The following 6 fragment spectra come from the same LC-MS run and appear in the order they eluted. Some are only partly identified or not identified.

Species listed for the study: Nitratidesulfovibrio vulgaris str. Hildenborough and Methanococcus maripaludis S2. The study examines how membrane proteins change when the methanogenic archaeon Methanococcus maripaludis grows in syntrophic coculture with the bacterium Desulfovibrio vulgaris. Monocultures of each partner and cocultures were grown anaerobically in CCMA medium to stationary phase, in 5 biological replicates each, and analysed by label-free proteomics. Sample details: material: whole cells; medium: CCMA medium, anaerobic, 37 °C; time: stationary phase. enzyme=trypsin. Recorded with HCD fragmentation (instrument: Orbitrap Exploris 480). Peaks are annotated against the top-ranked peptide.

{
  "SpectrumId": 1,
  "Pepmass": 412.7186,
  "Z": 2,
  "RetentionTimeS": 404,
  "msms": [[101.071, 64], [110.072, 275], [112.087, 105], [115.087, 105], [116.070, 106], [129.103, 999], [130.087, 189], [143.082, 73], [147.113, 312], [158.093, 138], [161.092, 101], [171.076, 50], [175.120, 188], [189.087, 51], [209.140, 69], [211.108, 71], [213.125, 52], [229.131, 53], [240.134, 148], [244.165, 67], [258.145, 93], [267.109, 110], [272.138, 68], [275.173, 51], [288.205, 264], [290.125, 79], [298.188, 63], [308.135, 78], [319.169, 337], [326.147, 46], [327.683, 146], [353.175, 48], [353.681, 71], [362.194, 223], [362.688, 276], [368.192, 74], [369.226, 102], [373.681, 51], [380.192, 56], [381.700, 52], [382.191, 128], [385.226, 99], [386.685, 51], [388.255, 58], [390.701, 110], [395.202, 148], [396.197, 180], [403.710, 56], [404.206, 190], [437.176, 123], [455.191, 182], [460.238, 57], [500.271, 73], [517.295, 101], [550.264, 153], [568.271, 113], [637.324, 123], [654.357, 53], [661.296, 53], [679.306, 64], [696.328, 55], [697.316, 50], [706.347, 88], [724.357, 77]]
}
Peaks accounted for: no ion series assigned
Peptide call: no peptide assigned
Observed mass: 823.423 Da

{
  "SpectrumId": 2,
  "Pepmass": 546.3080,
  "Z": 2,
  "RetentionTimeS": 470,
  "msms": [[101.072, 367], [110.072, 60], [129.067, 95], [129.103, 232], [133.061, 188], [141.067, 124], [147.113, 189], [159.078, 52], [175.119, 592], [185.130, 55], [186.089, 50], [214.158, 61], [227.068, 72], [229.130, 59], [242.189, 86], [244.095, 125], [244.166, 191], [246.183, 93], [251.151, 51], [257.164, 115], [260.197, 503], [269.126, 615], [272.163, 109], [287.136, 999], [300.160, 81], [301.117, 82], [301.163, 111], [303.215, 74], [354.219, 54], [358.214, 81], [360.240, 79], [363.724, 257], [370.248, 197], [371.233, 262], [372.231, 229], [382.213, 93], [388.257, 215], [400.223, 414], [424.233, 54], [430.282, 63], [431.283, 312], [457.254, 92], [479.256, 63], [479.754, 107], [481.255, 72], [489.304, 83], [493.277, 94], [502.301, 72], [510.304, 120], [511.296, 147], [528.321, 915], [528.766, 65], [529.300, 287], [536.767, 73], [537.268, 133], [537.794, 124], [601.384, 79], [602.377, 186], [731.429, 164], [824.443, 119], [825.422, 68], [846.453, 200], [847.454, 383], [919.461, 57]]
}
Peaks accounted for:
175.119,y1 +R
457.254,y4 +PAN
229.130,y4 2+
363.724,y6 2+ +LR
251.151,b2 +LH
824.443,y7-NH3
481.255,y8-NH3 2+
537.794,p-NH3 2+
110.072,imm(H)
Peptide call: LHDLRPANR, 50% or something else, 50%
Observed mass: 1090.601 Da

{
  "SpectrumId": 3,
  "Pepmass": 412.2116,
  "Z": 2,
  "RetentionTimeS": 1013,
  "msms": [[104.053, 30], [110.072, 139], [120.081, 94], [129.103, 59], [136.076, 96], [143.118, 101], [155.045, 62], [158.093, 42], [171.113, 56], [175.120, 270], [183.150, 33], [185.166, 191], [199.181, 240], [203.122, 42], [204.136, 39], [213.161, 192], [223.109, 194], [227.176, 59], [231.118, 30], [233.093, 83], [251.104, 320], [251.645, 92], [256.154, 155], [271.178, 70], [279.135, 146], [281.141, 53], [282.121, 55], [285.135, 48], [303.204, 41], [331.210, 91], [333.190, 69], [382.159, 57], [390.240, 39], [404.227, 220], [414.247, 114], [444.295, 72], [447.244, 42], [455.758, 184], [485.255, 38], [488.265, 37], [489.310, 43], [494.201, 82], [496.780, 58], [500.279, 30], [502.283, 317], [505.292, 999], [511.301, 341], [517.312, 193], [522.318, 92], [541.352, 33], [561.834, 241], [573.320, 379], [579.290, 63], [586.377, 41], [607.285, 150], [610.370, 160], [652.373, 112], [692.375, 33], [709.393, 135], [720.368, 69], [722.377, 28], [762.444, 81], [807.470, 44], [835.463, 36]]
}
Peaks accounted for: no ion series assigned
Peptide call: unidentified
Observed mass: 822.409 Da
Some peaks fit a peptide that may have been co-isolated: GSHPDIIIASAR (3+), giving y1 175.120, b3 282.121, y3 333.190, y4 404.227, b5 494.201, y5 517.312, b6 607.285, b7 720.368

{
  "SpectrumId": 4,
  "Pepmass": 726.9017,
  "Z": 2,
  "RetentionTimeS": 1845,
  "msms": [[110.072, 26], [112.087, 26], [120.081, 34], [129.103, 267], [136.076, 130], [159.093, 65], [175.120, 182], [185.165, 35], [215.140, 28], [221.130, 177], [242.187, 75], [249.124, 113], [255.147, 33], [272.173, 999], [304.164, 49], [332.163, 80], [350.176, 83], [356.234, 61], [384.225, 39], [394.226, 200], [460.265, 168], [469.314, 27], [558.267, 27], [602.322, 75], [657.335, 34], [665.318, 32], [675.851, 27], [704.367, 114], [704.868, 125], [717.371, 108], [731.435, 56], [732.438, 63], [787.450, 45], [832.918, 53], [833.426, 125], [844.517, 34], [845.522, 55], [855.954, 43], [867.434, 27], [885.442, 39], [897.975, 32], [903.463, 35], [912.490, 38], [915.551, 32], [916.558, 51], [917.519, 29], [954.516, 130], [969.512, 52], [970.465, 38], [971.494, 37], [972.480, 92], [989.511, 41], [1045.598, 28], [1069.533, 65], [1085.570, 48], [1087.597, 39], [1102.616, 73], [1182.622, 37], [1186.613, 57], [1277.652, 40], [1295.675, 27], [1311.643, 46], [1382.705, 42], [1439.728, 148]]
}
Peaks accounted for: no ion series assigned
Peptide call: unidentified
Observed mass: 1451.789 Da

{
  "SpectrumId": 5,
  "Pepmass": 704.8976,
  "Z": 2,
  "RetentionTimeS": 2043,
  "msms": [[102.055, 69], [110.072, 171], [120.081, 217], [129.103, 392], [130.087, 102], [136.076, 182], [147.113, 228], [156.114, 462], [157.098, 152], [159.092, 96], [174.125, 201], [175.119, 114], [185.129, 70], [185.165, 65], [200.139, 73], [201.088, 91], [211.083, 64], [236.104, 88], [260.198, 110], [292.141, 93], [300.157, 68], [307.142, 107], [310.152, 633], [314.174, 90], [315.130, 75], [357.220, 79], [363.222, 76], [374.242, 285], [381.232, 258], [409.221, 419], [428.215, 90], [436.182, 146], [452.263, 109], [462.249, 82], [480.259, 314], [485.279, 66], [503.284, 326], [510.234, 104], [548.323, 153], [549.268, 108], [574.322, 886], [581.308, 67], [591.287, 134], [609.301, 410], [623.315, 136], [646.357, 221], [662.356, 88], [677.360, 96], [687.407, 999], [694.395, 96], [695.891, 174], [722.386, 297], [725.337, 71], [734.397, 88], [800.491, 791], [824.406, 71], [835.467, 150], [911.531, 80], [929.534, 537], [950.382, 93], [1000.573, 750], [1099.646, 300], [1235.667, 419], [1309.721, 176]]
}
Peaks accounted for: no ion series assigned
Peptide call: unassigned
Observed mass: 1407.781 Da

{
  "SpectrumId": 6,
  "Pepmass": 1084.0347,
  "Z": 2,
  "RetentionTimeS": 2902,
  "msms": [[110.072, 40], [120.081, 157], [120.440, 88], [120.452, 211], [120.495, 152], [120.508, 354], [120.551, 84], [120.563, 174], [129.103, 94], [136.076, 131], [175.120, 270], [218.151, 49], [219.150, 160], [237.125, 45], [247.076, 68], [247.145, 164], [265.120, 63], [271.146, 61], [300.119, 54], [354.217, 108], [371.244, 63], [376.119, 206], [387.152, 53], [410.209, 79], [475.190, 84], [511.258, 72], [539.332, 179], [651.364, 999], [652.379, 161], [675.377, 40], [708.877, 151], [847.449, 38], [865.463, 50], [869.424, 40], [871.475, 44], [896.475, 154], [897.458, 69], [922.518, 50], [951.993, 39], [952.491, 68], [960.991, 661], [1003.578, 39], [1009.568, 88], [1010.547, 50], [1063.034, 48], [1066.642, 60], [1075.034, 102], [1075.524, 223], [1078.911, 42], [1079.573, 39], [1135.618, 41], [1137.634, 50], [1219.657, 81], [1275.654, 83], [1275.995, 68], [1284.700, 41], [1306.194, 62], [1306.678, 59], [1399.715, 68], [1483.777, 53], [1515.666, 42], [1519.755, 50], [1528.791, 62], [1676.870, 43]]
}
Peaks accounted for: no ion series assigned
Peptide call: none found
Observed mass: 2166.055 Da